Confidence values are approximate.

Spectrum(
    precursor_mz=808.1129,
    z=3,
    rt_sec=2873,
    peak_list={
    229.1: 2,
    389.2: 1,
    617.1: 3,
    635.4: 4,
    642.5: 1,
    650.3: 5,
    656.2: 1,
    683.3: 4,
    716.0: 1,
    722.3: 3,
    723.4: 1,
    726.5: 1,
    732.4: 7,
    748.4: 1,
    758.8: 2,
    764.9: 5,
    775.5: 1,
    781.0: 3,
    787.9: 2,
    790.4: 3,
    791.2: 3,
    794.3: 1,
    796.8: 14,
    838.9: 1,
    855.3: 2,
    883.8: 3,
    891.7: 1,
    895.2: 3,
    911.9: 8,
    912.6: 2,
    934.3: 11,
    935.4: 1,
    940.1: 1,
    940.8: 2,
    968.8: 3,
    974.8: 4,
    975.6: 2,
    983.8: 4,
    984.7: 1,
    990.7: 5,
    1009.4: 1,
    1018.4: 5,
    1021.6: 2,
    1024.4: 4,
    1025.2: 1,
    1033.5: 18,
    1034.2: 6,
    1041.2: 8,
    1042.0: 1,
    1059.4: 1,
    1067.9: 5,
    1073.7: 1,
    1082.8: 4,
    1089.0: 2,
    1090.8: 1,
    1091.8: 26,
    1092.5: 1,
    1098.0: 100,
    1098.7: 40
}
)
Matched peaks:
  617.1 b10 2+
  983.8 b17 2+
  1098.0 b19 2+
  1033.5 y18 2+ or b18 2+
Candidate: KTQLEHILLRPDTYIGSVEPL
Est. probability: 0.55

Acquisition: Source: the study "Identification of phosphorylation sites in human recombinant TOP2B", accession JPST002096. Origin (species): Homo sapiens. Sample conditions: strain: HEK293 (protein source); material: recombinant deubiquitinated TOP2B protein, gel band; treatment: none (ERK storage buffer); method: nano C18 LC-MS/MS, LTQ-Orbitrap Velos Pro, CID top-10. Digestion: trypsin. Fragmented by CID. Fragment tolerance: 0.5 m/z.